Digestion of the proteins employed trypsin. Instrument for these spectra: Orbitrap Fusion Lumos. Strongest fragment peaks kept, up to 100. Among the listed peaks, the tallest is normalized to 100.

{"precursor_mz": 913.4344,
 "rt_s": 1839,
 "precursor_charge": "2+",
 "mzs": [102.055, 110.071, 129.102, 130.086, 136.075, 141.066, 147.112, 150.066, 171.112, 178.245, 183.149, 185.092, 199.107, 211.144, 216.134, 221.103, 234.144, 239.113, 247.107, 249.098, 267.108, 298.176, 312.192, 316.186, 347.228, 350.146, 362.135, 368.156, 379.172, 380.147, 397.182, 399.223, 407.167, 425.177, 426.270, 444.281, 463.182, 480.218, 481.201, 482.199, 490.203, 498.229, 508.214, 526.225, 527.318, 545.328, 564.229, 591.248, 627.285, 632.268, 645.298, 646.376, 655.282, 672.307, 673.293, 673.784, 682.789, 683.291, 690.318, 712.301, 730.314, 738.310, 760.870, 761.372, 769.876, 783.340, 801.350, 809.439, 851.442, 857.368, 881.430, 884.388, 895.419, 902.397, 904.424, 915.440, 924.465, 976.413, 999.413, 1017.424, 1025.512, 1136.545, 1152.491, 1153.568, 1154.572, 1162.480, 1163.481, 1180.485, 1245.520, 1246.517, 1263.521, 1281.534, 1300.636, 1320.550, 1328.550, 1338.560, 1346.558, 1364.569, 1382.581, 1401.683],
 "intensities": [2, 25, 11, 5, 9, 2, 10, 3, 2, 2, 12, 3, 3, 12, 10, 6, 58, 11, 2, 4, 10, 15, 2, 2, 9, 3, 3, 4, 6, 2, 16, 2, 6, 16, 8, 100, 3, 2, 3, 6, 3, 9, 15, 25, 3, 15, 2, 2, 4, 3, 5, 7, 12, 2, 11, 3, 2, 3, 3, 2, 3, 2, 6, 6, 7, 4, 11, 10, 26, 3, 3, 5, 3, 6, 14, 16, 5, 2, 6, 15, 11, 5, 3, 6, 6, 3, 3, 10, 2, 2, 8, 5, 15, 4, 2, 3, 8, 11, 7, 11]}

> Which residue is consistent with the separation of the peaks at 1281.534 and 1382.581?
It works out to 101.047, which fits threonine (T) (residue mass 101.048).

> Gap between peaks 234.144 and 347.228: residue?
The difference is 113.084, which corresponds to leucine or isoleucine (L/I), residue mass 113.084.

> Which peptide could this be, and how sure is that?
GTEHTFQTDYTTPLSK - 99%

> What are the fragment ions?
- Imm-E, 102.06
- Imm-H, 110.07
- y1-H2O+, 129.10
- y1-NH3+, 130.09
- Imm-Y, 136.08
- b2-H2O+, 141.07
- y1+, 147.11
- internal TP-CO, 171.11
- internal PL-CO, 183.15
- internal TP, 199.11
- internal PL, 211.14
- y2-H2O+, 216.13
- internal HT-H2O, 221.10
- y2+, 234.14
- internal HT, 239.11
- internal EH-H2O, 249.10
- internal EH, 267.11
- internal PLS, 298.18
- internal TPL, 312.19
- y3+, 347.23
- internal TEH-H2O, 350.15
- internal TDY-H2O, 362.14
- internal TEH, 368.16
- internal TDY, 380.15
- a4+, 397.18
- internal TPLS, 399.22
- b4-H2O+, 407.17
- b4+, 425.18
- y4-H2O+, 426.27
- y4+, 444.28
- a5+, 498.23
- b5-H2O+, 508.21
- b5+, 526.23
- y5-H2O+, 527.32
- y5+, 545.33
- b11-H2O++, 632.27
- a6+, 645.30
- y6+, 646.38
- b6-H2O+, 655.28
- b6+, 673.29
- b12-H2O++, 682.79
- b12-H2O++ isotope, 683.29
- y13-H2O++, 760.87
- y13-H2O++ isotope, 761.37
- y13++, 769.88
- b7-H2O+, 783.34
- b7+, 801.35
- y7+, 809.44
- b8-H2O+, 884.39
- b8+, 902.40
- p-H2O++, 904.42
- y8+, 924.47
- b9-H2O+, 999.41
- b9+, 1017.42
- y9+, 1025.51
- y10-NH3+, 1136.55
- a10+, 1152.49
- y10+, 1153.57
- y10+ isotope, 1154.57
- b10-H2O+, 1162.48
- b10-H2O+ isotope, 1163.48
- b10+, 1180.49
- b11-H2O+, 1263.52
- b11+, 1281.53
- y11+, 1300.64
- b12-H2O+, 1364.57
- b12+, 1382.58
- y12+, 1401.68

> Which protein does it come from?
TonB-dependent receptor (CTI18_02840, A0A2G8I9Y9), residues 432 to 447 (shared; other genes: 2).

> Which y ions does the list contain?
y1, y2, y3, y4, y5, y6, y7, y8, y9, y10, y11, y12 and y13.

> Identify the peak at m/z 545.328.
The ion observed at m/z 545.328 is y5+. It represents the last 5 residues (TPLSK), charge 1+.